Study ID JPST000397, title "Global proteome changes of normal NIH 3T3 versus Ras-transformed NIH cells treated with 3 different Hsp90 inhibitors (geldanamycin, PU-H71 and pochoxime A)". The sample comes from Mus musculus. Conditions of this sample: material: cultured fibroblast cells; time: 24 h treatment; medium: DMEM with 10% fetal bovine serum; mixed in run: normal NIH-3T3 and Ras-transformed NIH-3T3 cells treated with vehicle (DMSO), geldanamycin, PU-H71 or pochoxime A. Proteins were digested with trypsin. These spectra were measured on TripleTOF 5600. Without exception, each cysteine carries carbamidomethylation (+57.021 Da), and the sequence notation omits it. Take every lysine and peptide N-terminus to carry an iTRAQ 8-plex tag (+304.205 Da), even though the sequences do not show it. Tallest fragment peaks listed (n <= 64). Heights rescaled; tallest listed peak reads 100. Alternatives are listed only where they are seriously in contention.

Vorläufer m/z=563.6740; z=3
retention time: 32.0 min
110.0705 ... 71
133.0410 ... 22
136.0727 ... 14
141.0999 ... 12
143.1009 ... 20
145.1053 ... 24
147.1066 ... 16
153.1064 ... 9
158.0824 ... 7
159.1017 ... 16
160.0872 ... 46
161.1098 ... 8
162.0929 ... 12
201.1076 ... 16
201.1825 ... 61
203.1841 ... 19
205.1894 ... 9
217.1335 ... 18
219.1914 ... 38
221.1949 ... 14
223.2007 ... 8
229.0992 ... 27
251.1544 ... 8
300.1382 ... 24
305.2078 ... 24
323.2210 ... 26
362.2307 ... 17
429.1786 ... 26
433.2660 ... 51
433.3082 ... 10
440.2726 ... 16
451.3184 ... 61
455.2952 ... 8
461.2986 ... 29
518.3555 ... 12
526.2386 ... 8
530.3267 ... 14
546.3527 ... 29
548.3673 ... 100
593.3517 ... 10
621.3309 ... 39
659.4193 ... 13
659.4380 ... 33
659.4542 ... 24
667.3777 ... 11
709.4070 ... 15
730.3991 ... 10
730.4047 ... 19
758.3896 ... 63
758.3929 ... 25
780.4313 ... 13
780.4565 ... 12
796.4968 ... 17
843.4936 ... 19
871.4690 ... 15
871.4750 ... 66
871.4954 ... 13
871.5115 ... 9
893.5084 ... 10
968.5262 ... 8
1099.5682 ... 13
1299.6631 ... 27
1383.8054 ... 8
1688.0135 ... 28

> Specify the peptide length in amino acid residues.
A total of 9 residues.

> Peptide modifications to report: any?
No modifications to list.

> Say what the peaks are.
451.3184	y(1)
709.4070	y(3)
780.4313	y(4)
893.5084	y(5)
433.2660	b(1)
546.3527	b(2)
659.4380	b(3)
796.4968	b(4)
455.2952	b(5)++
433.3082	y(1)-H2O
518.3555	a(2)
110.0705	Imm-H

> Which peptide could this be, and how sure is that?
{"QLLHLAEEK": "99%"}

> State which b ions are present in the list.
b1, b2, b3, b4 and b5.

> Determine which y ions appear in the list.
y1, y3, y4 and y5.